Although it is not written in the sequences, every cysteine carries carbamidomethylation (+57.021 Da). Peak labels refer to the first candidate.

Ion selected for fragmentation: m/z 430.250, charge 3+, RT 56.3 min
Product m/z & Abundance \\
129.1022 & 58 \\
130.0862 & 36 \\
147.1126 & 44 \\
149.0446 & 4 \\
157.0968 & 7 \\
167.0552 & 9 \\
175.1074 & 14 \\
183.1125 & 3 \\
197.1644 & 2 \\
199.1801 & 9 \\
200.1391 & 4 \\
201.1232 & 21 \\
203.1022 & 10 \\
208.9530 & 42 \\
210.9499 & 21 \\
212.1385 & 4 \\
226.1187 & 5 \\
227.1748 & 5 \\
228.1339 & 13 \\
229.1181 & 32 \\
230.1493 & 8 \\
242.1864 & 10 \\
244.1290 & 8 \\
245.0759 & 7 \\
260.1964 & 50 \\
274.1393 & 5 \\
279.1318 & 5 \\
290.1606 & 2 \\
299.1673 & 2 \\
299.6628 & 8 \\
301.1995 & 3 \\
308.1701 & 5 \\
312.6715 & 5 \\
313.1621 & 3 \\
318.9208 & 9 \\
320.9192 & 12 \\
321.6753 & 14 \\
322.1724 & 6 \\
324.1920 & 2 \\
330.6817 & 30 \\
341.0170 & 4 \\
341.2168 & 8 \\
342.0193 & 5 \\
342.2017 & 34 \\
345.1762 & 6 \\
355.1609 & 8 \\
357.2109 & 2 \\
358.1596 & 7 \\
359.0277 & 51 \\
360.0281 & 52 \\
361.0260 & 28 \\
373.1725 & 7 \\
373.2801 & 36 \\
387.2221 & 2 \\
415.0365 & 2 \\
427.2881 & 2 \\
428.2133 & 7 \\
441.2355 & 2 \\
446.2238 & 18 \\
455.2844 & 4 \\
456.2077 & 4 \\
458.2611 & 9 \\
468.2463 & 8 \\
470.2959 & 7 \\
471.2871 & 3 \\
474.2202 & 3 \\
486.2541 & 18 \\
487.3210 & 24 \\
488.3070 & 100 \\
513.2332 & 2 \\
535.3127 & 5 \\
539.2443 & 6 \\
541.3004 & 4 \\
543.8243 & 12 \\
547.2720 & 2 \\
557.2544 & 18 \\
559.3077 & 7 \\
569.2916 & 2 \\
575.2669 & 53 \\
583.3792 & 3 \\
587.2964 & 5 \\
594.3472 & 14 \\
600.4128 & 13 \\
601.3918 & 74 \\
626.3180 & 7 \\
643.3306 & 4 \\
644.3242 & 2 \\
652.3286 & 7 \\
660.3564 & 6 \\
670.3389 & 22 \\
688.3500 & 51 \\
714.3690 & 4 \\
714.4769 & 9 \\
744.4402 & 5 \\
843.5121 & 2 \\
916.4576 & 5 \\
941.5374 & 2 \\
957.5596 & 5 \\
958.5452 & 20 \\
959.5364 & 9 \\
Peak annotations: 147.1126 -> y1, 260.1964 -> y2, 373.2801 -> y3, 488.3070 -> y4, 601.3918 -> y5, 301.1995 -> y5 2+, 714.4769 -> y6, 843.5121 -> y7, 958.5452 -> y8, 543.8243 -> y9 2+, 594.3472 -> y10 2+, 203.1022 -> b2, 446.2238 -> b4, 575.2669 -> b5, 688.3500 -> b6, 916.4576 -> b8, 129.1022 -> y1-H2O, 130.0862 -> y1-NH3, 242.1864 -> y2-H2O, 470.2959 -> y4-H2O, 535.3127 -> y9-NH3 2+, 157.0968 -> b3-H2O 2+, 428.2133 -> b4-H2O, 557.2544 -> b5-H2O, 279.1318 -> b5-H2O 2+, 670.3389 -> b6-H2O, 175.1074 -> a2, 547.2720 -> a5, 660.3564 -> a6, 199.1801 -> int. LL-CO, 201.1232 -> int. LN[+0.9840]-CO, 212.1385 -> int. TK-H2O, 227.1748 -> int. LL, 229.1181 -> int. LN[+0.9840], 230.1493 -> int. TK, 244.1290 -> int. KD, 245.0759 -> int. DE, 342.2017 -> int. LLN[+0.9840], 345.1762 -> int. TKD, 355.1609 -> int. KDE-H2O, 358.1596 -> int. DEL, 373.1725 -> int. KDE, 455.2844 -> int. LLN[+0.9840]L, 474.2202 -> int. TKDE, 486.2541 -> int. KDEL
Plausible peptides:
- TTKDELLN[+0.9840]LLK: 99%
Modifications: deamidation on N8
Monoisotopic mass: 1287.7286 Da
Backbone bonds with an ion: 10 of 10
Protein: DEP domain-containing protein 7 (DEPDC7, Q96QD5)
Location: 467-477
Measured neutral mass: 1287.728 Da

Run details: The sample under study is from Homo sapiens. Peptides were generated by digestion with trypsin. Fragmentation technique: HCD.